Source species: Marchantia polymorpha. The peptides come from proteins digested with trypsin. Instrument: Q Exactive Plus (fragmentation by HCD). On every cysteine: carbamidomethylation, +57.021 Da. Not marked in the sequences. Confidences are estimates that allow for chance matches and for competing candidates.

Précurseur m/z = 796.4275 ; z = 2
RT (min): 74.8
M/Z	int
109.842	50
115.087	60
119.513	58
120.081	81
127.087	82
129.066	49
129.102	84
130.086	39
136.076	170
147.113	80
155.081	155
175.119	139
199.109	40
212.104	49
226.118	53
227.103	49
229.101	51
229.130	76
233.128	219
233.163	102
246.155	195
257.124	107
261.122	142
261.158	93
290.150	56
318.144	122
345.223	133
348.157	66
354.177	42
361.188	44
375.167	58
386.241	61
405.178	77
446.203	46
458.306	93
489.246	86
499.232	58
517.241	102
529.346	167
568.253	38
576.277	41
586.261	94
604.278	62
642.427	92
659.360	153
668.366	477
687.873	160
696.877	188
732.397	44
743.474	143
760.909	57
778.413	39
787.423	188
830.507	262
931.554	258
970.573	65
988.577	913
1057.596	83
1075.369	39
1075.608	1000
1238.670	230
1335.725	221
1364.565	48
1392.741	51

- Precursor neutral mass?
  Taking the proton mass 1.00728 off the m/z and then multiplying by 2 gives 1590.840 Da.

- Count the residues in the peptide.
  A total of 17 residues.

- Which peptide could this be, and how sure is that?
  AGAGPYSGTSTLALVAR
Posterior probability: 0.99

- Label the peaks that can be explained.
  127.087 is internal GP-CO | 129.066 is b2 | 136.076 is Y immonium | 155.081 is internal GP | 175.119 is y1 | 226.118 is internal AGP | 229.130 is y2-NH3 | 233.128 is internal PY-CO | 246.155 is y2 | 257.124 is b4 | 261.122 is internal PY | 318.144 is internal GPY | 345.223 is y3 | 348.157 is internal PYS | 354.177 is b5 | 405.178 is internal GPYS | 458.306 is y4 | 489.246 is a6 | 499.232 is b6-H2O | 517.241 is b6 | 529.346 is y5 | 576.277 is a7 | 586.261 is b7-H2O | 604.278 is b7 | 642.427 is y6 | 659.360 is y13-H2O++ | 668.366 is y13++ | 687.873 is y14-H2O++ | 696.877 is y14++ | 732.397 is y15++ | 743.474 is y7 | 760.909 is y16++ | 787.423 is prec-H2O++ | 830.507 is y8 | 931.554 is y9 | 970.573 is y10-H2O | 988.577 is y10 | 1057.596 is y11-H2O | 1075.608 is y11 | 1238.670 is y12 | 1335.725 is y13 | 1392.741 is y14

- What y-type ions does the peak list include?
  y1, y2, y3, y4, y5, y6, y7, y8, y9, y10, y11, y12, y13, y14, y15 and y16.

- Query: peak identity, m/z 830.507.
  The identity of the m/z 830.507 peak is y8: the last 8 residues (STLALVAR), charge 1+.